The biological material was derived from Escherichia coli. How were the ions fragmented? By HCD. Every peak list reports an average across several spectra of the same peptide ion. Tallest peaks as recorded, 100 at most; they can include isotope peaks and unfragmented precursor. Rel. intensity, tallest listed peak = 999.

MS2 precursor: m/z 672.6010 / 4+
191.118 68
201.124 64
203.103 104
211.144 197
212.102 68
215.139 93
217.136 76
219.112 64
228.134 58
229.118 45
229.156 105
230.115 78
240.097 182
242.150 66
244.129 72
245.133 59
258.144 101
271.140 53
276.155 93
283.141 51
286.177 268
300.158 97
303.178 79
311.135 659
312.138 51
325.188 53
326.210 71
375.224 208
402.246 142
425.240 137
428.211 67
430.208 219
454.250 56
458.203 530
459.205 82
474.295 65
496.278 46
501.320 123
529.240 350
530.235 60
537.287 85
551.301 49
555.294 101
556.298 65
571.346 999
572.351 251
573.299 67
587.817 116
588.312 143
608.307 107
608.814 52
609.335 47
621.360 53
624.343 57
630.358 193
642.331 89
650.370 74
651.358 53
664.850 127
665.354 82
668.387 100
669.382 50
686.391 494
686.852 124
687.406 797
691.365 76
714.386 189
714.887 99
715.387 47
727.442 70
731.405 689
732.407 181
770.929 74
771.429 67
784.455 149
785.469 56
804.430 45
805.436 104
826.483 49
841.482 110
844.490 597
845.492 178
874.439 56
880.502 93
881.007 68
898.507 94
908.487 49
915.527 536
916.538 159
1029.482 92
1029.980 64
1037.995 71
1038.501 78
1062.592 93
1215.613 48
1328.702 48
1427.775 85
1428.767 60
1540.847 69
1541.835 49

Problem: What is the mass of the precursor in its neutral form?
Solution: M = (m/z − 1.00728) × 4 = 2686.375 Da.

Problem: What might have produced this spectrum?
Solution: DAIQTLIAHDHLVIC(diox)NGGGGVPVVEK - 99%

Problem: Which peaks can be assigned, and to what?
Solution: {"571.346": "y5", "286.177": "y5 2+", "572.351": "y5 isotope", "375.224": "y3", "714.386": "b13 2+", "784.455": "y8", "425.240": "int PVVE", "664.850": "b12 2+", "841.482": "y9", "608.307": "b11 2+", "805.436": "y16 2+", "258.144": "y2-H2O", "714.887": "b13 2+ isotope", "300.158": "b3", "898.507": "y10", "276.155": "y2", "880.502": "y10-H2O", "642.331": "b6", "537.287": "y16 3+", "1427.775": "b13", "665.354": "b12 2+ isotope", "770.929": "b14 2+", "727.442": "y7", "1540.847": "b14", "771.429": "b14 2+ isotope", "428.211": "b4", "474.295": "y4", "1428.767": "b13 isotope", "624.343": "b6-H2O", "785.469": "y8 isotope", "271.140": "int GGGV", "608.814": "b11 2+ isotope", "1541.835": "b14 isotope", "826.483": "b8", "1215.613": "b11", "1328.702": "b12", "715.387": "b13 2+ 2nd isotope"}

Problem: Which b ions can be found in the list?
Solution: b3, b4, b6, b8, b11, b12, b13 and b14.

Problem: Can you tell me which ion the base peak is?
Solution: Assignment for m/z 571.346: y5, i.e. the last 5 residues (PVVEK), charge 1+.

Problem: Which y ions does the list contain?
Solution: y2, y3, y4, y5, y7, y8, y9, y10 and y16.

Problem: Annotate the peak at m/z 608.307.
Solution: The identity of the m/z 608.307 peak is b11 2+: the first 11 residues (DAIQTLIAHDH), charge 2+.